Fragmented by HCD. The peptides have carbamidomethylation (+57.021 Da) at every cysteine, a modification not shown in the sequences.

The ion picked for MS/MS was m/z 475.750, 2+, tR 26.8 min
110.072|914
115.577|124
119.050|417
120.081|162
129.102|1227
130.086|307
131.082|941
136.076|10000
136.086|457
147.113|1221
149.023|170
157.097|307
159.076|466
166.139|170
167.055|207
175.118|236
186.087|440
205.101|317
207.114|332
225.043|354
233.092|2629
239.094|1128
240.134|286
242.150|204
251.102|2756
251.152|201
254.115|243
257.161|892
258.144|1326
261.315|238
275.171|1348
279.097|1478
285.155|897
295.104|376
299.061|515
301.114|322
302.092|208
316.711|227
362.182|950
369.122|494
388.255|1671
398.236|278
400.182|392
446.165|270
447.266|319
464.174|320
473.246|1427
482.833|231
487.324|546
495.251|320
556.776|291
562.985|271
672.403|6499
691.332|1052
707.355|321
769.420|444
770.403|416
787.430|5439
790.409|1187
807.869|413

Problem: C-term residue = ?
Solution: It is lysine (K).

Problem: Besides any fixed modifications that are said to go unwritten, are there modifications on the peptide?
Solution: None.

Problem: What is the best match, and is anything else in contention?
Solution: YDGQVLQK
Conf.: near certain, 99%
Lower-ranked matches: n/a

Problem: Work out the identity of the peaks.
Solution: {"y1": 147.113, "y2": 275.171, "y3": 388.255, "y4": 487.324, "y6": 672.403, "y7": 787.430, "b2": 279.097, "b4": 464.174, "y1-H2O": 129.102, "y1-NH3": 130.086, "y2-H2O": 257.161, "y2-NH3": 258.144, "y7-H2O": 769.420, "y7-NH3": 770.403, "b4-H2O": 446.165, "a2": 251.102, "int. GQ": 186.087, "int. LQ": 242.150, "int. GQV": 285.155, "int. DGQ": 301.114, "int. GQVL": 398.236, "int. DGQV": 400.182, "Y immonium": 136.076}

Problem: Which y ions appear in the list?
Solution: y1, y2, y3, y4, y6 and y7.

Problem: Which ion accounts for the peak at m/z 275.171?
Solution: What appears at m/z 275.171 is y2, namely the last 2 residues (QK), charge 1+.